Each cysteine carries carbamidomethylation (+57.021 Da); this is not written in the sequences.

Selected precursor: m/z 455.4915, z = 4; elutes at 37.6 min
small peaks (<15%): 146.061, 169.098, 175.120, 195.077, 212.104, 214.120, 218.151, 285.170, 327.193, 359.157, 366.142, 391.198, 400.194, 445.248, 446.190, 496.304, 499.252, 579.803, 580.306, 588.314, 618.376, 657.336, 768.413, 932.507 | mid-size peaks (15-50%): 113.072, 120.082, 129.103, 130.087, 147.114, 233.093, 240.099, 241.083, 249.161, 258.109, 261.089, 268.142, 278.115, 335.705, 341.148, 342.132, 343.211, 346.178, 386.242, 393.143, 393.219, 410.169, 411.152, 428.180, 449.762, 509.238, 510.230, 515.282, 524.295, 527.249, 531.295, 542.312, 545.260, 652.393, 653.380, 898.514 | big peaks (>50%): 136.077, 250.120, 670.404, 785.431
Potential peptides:
* QETSVVNYIDQRPAAK (99%)
Formula: C78H127N23O27 | Monoisotopic mass: 1817.9272 Da | Explained intensity: 63% | Source protein: Proton-activated chloride channel (PACC1, Q9H813) | Protein positions: 260-275 | Protein's organism: Homo sapiens | Neutral mass: 1817.937 Da
Labelled peaks: 129.10 is y1-H2O, 130.09 is y1-NH3, 136.08 is Imm-Y, 147.11 is y1, 169.10 is PA internal, 214.12 is VN internal, 218.15 is y2, 240.10 is b2-H2O, 241.08 is b2-NH3, 250.12 is NY-CO internal, 258.11 is b2, 278.12 is NY internal, 285.17 is QR internal, 327.19 is y6-NH3++, 335.71 is y6++, 341.15 is b3-H2O, 342.13 is b3-NH3, 359.16 is b3, 386.24 is y4, 391.20 is NYI internal, 393.22 is y7++, 400.19 is DQR internal, 428.18 is b4-H2O, 446.19 is b4, 449.76 is y8++, 527.25 is b5-H2O, 531.30 is y9++, 545.26 is b5, 579.80 is y10-NH3++, 580.31 is y10-NH3++ M+1, 588.31 is y10++, 653.38 is y6-NH3, 670.40 is y6, 785.43 is y7, 898.51 is y8

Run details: Material from Homo sapiens was analysed. Protease for the digest: trypsin. Fragmentation method: HCD.